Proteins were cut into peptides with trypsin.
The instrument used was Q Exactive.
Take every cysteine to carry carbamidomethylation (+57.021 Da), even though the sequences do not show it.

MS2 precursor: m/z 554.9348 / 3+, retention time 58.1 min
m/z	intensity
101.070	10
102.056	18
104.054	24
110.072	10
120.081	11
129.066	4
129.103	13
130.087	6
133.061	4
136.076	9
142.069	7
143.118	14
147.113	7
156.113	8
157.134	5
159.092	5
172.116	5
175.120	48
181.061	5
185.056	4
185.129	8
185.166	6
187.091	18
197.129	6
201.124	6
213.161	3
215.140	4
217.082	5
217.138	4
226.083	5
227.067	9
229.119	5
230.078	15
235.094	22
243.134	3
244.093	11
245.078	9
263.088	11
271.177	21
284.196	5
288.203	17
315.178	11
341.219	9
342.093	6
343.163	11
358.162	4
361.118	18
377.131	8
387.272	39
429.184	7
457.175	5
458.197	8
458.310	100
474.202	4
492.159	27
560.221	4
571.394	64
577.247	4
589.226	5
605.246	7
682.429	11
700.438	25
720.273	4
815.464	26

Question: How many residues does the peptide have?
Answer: The peptide is 14 residues long.

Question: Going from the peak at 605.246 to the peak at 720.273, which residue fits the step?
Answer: That is a gap of 115.027, so it matches aspartate (D) (residue mass 115.027).

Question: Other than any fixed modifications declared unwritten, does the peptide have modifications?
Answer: No, there is none to report.

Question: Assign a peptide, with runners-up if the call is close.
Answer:
- MMNDLDQDELAVIR, 99%

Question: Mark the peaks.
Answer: {"Q immonium": 101.070, "E immonium": 102.056, "M immonium": 104.054, "int(LA-28)": 157.134, "y1": 175.120, "int(LA)": 185.129, "int(VI-28)": 185.166, "int(DL-28)": 201.124, "int(VI)": 213.161, "int(EL-28)": 215.140, "int(DL)": 229.119, "int(ND)": 230.078, "a2": 235.094, "int(EL)": 243.134, "int(DQ)": 244.093, "b2-18": 245.078, "b2": 263.088, "y2-17": 271.177, "int(LAV)": 284.196, "y2": 288.203, "int(NDL)": 343.163, "int(DEL)": 358.162, "int(MND)": 361.118, "b3": 377.131, "y3": 387.272, "y4": 458.310, "int(MNDL)": 474.202, "b4": 492.159, "y5": 571.394, "a5": 577.247, "b5": 605.246, "y6-18": 682.429, "y6": 700.438, "b6": 720.273, "y7": 815.464}

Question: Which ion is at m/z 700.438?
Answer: m/z 700.438 is assigned as y6, that is, the last 6 residues (ELAVIR), charge 1+.

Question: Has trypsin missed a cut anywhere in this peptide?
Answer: No site was missed.